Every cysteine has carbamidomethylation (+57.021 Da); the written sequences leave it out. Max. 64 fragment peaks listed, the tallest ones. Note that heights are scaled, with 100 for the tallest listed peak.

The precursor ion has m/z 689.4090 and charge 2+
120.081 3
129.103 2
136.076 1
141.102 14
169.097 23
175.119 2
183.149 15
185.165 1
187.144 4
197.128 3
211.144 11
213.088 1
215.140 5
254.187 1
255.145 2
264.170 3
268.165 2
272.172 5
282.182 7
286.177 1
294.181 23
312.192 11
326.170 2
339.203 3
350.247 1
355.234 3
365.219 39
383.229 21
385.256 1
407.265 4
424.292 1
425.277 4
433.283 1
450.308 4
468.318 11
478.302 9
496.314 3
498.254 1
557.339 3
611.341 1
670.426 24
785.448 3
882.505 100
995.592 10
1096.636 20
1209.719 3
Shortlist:
1. APITIPDITALPR (prob. 99%)
Mods: none | Theoretical neutral mass: 1376.8028 Da | Precursor error: +0.5 ppm | Intensity explained: 95% | Observed mass: 1376.803 Da | Order not shown by the fragments: A1-P2, T9-A10
Interpreted peaks: y8 (882.505), b4-H2O (365.219), y6 (670.426), int PIT-H2O (294.181), b2 (169.097), b4 (383.229), y10 (1096.636), int PI-CO (183.149), a2 (141.102), a5 (468.318), int PI (211.144), int PIT (312.192), y9 (995.592), b5-H2O (478.302), b3 (282.182), int IT (215.140), y2 (272.172), int IT-CO (187.144), int PITI (425.277), a4 (355.234), b3-H2O (264.170), y5 (557.339), y11 (1209.719), b5 (496.314), y7 (785.448), int IT-H2O (197.128), int IPD (326.170), y1 (175.119), y2-NH3 (255.145), int ITA-H2O (268.165), int PDITA (498.254), int ITA (286.177), int PD (213.088), y3 (385.256), int PDITAL (611.341), a3 (254.187)

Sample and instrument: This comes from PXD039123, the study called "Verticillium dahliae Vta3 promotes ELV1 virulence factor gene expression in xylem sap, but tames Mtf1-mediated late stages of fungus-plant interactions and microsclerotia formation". Sample species: Verticillium dahliae JR2. Experimental condition: strain: JR2; material: mycelium; medium: potato dextrose medium; time: 5 days growth; extract: GFP-Trap pull-down eluate. The protease here was trypsin. Recorded on Q Exactive HF. Fragments with a clear isotope pattern were recalculated as singly charged ions.